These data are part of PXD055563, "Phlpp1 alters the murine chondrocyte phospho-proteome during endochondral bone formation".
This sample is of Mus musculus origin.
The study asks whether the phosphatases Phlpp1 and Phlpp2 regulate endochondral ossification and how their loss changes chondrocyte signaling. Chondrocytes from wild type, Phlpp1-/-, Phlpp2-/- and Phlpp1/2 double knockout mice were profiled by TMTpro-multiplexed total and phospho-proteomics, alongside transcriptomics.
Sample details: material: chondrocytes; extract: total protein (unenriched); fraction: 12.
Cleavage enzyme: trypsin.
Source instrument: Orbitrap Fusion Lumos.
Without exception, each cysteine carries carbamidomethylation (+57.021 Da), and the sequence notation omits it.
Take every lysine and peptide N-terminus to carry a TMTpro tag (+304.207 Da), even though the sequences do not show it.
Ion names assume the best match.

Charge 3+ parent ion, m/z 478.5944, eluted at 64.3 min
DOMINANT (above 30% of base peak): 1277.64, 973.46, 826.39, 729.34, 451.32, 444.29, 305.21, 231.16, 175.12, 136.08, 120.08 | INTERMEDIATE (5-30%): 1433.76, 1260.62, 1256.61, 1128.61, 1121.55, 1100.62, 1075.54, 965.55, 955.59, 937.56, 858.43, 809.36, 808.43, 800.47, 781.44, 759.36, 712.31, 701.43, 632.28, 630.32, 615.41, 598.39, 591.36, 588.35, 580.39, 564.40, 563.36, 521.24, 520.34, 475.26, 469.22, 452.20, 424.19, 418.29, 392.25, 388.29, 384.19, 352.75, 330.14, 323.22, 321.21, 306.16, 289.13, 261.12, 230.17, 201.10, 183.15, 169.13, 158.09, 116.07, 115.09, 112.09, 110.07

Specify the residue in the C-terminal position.
Arginine [R].

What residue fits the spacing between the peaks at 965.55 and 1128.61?
The gap equals 163.06 and corresponds to tyrosine (Y), which has a residue mass of 163.06.

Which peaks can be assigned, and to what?
y6	826.39
y5	729.34
y1	175.12
imm(Y)	136.08
b1++	231.16
imm(F)	120.08
y7	973.46
cleaved tag	305.21
b2-NH3	591.36
prec	1433.76
a5	937.56
y4	632.28
b5	965.55
y1-NH3	158.09
a6	1100.62
PY internal	261.12
a2	580.39
y6-NH3	809.36
y2-NH3	289.13
y3	469.22
PYY internal	424.19
imm(R-NH3)	112.09
y5-NH3	712.31
y3-NH3	452.20
b6	1128.61
PPYY internal	521.24
y2	306.16

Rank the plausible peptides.
RFPPYYMR
Certainty: very high

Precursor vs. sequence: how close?
The computed m/z is 478.5943; the error is therefore +0.2 ppm.